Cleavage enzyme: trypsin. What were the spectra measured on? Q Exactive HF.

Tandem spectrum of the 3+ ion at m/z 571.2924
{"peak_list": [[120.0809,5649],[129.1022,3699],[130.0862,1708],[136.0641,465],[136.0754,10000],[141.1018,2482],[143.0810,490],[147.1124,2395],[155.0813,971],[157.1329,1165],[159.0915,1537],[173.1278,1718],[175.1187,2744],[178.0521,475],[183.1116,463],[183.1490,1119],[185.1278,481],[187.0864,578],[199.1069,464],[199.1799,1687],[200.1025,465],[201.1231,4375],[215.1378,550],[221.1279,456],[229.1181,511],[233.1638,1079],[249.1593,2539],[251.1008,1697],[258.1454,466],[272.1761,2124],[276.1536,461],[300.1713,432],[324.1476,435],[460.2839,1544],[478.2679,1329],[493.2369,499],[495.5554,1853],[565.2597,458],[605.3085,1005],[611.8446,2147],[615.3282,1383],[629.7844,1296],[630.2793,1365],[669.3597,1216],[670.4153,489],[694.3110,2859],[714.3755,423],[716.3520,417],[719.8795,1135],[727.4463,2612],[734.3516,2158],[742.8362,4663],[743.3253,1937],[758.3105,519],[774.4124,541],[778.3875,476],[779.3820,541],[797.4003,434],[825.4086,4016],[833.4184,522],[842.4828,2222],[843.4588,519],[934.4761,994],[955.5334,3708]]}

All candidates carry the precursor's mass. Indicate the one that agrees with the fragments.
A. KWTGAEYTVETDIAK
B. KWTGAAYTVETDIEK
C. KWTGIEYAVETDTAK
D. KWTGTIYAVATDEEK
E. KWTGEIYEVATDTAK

B (KWTGAAYTVETDIEK). b and y ion matches: 1 for A, 8 for B, 1 for C, 2 for D and 1 for E.

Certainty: almost certain
Fragment annotation: y1-H2O 129.1022, y1-NH3 130.0862, imm Y 136.0754, y1 147.1124, imm W 159.0915, b3-NH3++ 200.1025, y2-H2O 258.1454, y2 276.1536, y5 605.3085, b6 615.3282, y6-H2O 716.3520, y6 734.3516, b7 778.3875, y7 833.4184, y8 934.4761